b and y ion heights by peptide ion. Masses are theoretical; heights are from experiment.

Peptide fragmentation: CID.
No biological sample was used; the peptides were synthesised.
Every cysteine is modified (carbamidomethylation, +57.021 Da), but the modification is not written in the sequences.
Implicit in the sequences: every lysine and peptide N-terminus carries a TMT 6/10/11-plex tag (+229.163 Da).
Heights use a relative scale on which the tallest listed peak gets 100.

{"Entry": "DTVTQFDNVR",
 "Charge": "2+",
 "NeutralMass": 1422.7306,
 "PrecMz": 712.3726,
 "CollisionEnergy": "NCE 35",
 "msms": [[274.187,4,"y(2)"],[345.197,27,"b(1)"],[388.230,84,"y(3)"],[389.696,1,"y(6)++"],[446.245,19,"b(2)"],[503.257,6,"y(4)"],[545.313,33,"b(3)"],[646.361,19,"b(4)"],[650.326,9,"y(5)"],[774.419,33,"b(5)"],[778.384,8,"y(6)"],[879.432,30,"y(7)"],[921.488,14,"b(6)"],[978.500,14,"y(8)"],[1036.515,100,"b(7)"],[1079.548,35,"y(9)"],[1150.558,17,"b(8)"],[1249.626,14,"b(9)"]]}

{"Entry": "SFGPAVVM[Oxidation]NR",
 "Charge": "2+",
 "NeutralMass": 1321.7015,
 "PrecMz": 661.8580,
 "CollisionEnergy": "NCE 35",
 "msms": [[289.162,18,"y(2)"],[317.202,45,"b(1)"],[436.197,36,"y(3)"],[464.271,64,"b(2)"],[521.292,64,"b(3)"],[535.266,27,"y(4)"],[634.334,9,"y(5)"],[689.382,27,"b(5)"],[788.450,82,"b(6)"],[802.424,45,"y(7)"],[859.445,100,"y(8)"],[887.519,73,"b(7)"],[1006.514,45,"y(9)"],[1034.554,18,"b(8)"],[1148.597,18,"b(9)"]]}

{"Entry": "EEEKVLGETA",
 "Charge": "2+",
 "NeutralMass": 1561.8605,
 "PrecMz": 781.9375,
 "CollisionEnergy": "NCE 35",
 "msms": [[359.213,6,"b(1)"],[473.792,4,"y(7)++"],[488.255,25,"b(2)"],[537.316,30,"b(5)++"],[538.313,8,"y(8)++"],[589.319,2,"y(6)"],[593.858,55,"b(6)++"],[617.298,9,"b(3)"],[622.369,18,"b(7)++"],[686.890,100,"b(8)++"],[737.414,27,"b(9)++"],[946.577,8,"y(7)"],[974.556,4,"b(4)"],[1073.624,5,"b(5)"],[1075.620,7,"y(8)"],[1186.708,3,"b(6)"],[1204.662,5,"y(9)"],[1243.730,1,"b(7)"],[1372.772,1,"b(8)"]]}

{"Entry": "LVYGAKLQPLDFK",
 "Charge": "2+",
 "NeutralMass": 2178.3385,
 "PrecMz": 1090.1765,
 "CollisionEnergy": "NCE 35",
 "msms": [[343.254,9,"b(1)"],[376.276,10,"y(1)"],[442.323,15,"b(2)"],[523.344,100,"y(2)"],[545.329,1,"y(7)++"],[602.397,4,"b(7)++"],[605.386,12,"b(3)"],[638.371,14,"y(3)"],[662.407,10,"b(4)"],[666.426,15,"b(8)++"],[723.958,6,"y(8)++"],[733.445,9,"b(5)"],[751.455,4,"y(4)"],[759.476,4,"y(9)++"],[771.495,3,"b(10)++"],[787.987,8,"y(10)++"],[829.008,49,"b(11)++"],[848.508,87,"y(5)"],[869.519,20,"y(11)++"],[902.542,6,"b(12)++"],[919.053,22,"y(12)++"],[976.567,9,"y(6)"],[1089.651,1,"y(7)"],[1090.703,13,"b(6)"],[1203.786,36,"b(7)"],[1331.845,81,"b(8)"],[1428.898,2,"b(9)"],[1446.908,10,"y(8)"],[1517.946,5,"y(9)"],[1541.982,8,"b(10)"],[1574.967,18,"y(10)"],[1657.009,79,"b(11)"],[1738.030,13,"y(11)"],[1804.077,6,"b(12)"],[1837.099,6,"y(12)"]]}

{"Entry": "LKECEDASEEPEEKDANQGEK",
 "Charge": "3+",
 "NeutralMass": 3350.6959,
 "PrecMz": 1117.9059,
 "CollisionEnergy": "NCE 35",
 "msms": [[376.276,9,"y(1)"],[415.281,1,"b(3)++"],[495.296,1,"b(4)++"],[505.318,3,"y(2)"],[559.818,2,"b(5)++"],[562.340,10,"y(3)"],[617.331,17,"b(6)++"],[652.850,3,"b(7)++"],[674.385,15,"y(8)++"],[690.398,7,"y(4)"],[696.366,3,"b(8)++"],[700.512,6,"b(2)"],[738.907,18,"y(9)++"],[760.887,8,"b(9)++"],[803.428,2,"y(10)++"],[804.441,6,"y(5)"],[825.408,14,"b(10)++"],[829.555,13,"b(3)"],[851.954,38,"y(11)++"],[873.935,4,"b(11)++"],[875.478,54,"y(6)"],[916.476,14,"y(12)++"],[938.456,2,"b(12)++"],[980.997,2,"y(13)++"],[989.585,3,"b(4)"],[990.505,11,"y(7)"],[1002.977,2,"b(13)++"],[1024.513,5,"y(14)++"],[1060.031,81,"y(15)++"],[1181.606,7,"b(14)++"],[1182.066,7,"y(17)++"],[1233.655,52,"b(6)"],[1239.120,100,"b(15)++"],[1262.082,5,"y(18)++"],[1274.638,5,"b(16)++"],[1304.692,5,"b(7)"],[1326.603,5,"y(19)++"],[1331.660,9,"b(17)++"],[1347.763,5,"y(8)"],[1391.724,4,"b(8)"],[1395.689,15,"b(18)++"],[1424.200,2,"b(19)++"],[1476.806,3,"y(9)"],[1488.721,30,"b(20)++"],[1505.232,6,"y(20)++"],[1520.767,15,"b(9)"],[1605.848,2,"y(10)"],[1649.809,31,"b(10)"],[1702.901,8,"y(11)"],[1831.944,1,"y(12)"],[1875.905,7,"b(12)"]]}

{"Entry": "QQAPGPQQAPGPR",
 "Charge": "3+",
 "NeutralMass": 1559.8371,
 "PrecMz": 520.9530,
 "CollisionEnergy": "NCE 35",
 "msms": [[175.119,1,"y(1)"],[213.627,1,"y(4)++"],[329.193,2,"y(3)"],[358.229,1,"b(1)"],[425.730,2,"y(8)++"],[426.246,52,"y(4)"],[486.287,8,"b(2)"],[497.283,11,"y(5)"],[502.767,100,"y(10)++"],[538.286,3,"y(11)++"],[557.324,45,"b(3)"],[625.342,7,"y(6)"],[711.399,12,"b(5)"],[753.400,1,"y(7)"],[850.453,4,"y(8)"],[907.474,2,"y(9)"],[1004.527,4,"y(10)"]]}

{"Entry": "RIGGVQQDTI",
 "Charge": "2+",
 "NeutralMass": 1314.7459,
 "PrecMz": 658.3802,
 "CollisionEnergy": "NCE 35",
 "msms": [[386.271,2,"b(1)"],[420.766,3,"b(6)++"],[484.796,6,"b(7)++"],[542.309,100,"b(8)++"],[592.833,6,"b(9)++"],[712.467,2,"b(5)"],[840.525,3,"b(6)"],[968.584,1,"b(7)"],[1083.611,1,"b(8)"]]}